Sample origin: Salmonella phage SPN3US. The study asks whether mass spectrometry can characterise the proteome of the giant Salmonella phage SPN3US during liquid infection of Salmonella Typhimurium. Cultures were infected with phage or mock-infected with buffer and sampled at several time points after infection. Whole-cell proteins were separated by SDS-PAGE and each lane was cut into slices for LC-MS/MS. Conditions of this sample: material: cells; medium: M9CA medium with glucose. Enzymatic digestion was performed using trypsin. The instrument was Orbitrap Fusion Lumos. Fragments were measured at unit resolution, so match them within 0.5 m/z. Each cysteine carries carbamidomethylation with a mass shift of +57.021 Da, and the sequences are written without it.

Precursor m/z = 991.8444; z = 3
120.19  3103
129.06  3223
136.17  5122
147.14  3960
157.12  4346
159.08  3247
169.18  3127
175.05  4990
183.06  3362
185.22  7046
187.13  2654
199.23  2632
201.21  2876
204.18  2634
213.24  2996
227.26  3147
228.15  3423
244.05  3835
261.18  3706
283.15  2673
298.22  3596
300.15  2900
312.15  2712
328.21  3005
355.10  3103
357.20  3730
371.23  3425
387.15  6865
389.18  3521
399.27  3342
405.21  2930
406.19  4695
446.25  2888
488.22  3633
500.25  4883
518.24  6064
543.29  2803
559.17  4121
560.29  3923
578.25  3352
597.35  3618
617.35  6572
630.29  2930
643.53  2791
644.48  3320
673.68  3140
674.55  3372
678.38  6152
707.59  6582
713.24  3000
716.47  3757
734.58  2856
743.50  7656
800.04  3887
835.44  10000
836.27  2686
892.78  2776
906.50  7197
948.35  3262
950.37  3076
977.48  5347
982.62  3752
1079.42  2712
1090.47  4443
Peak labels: 136.17 (immonium Y) | 147.14 (y1) | 201.21 (y2-17) | 300.15 (b3-18) | 387.15 (b4-18) | 405.21 (b4) | 406.19 (y4) | 500.25 (b5-18) | 518.24 (b5) | 578.25 (y6) | 617.35 (b6) | 643.53 (b12^2) | 716.47 (b7) | 734.58 (b14-18^2) | 743.50 (b14^2) | 800.04 (b15^2) | 835.44 (y9) | 836.27 (y9 iso1) | 906.50 (y10) | 950.37 (y20^2) | 977.48 (y11) | 1090.47 (y12)
Interpretation: (+26.02)-AGYSLVVSDRNPEAIADVIAAGAETASTAK
Match confidence: 0.85
Also possible: anything else 0.15
Mods: an acetaldehyde adduct on the N-terminus
Error: +0.8 ppm
Bonds covered: 15 of 29
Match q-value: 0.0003
Order not fixed by the main ion series: A1-S4, S8-R10, N11-P12, E13-A14, A16-V18, G22-E24, T25-A26, S27-A29